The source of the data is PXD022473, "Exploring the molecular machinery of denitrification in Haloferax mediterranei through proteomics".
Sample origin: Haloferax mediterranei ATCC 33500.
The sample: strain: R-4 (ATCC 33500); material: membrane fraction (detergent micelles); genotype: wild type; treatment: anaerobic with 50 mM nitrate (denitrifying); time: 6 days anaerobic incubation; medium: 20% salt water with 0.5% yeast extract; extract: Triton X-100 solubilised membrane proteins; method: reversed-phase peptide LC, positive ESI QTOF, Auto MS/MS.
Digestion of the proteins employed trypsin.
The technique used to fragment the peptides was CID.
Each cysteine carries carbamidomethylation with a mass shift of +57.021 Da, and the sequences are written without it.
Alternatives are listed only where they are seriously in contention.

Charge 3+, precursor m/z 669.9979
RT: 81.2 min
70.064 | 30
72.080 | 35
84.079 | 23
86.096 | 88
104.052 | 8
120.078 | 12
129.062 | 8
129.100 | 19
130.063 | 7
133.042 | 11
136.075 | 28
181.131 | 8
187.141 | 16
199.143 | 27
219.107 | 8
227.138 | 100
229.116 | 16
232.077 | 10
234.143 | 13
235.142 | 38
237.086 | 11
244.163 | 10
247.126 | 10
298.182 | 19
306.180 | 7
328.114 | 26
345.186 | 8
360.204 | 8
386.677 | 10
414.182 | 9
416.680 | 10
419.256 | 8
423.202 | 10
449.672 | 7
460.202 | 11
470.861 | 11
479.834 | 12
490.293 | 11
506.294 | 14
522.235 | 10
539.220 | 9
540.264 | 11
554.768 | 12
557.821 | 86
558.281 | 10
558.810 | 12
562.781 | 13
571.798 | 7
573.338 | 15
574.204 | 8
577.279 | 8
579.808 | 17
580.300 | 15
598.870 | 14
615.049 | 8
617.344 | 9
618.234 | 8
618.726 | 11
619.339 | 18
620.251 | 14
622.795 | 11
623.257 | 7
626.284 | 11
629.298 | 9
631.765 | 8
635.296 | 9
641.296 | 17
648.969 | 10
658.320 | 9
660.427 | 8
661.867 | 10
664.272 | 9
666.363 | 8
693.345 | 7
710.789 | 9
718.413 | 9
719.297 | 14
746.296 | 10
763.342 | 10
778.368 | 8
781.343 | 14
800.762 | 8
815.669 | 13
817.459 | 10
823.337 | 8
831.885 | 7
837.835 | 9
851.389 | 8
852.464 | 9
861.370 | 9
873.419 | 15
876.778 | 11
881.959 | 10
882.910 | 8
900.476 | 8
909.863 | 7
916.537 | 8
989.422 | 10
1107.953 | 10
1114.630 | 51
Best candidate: EVDYETLPDDIVEATK[+43.0058]K, 20% or EVDYETLPDDIVEATKK[+43.0058], 15%
The peaks do not settle the modification site.
Neutral mass: 2006.972 Da
Labelled peaks (best match): 419.26 y3 | 490.29 y4 | 619.34 y5 | 718.41 y6 | 579.81 y10++ | 229.12 b2 | 129.10 y1-H2O | 618.23 b5-H2O | 719.30 b6-H2O | 70.06 immonium P | 72.08 immonium V | 84.08 immonium K-NH3 | 86.10 immonium L/I | 136.08 immonium Y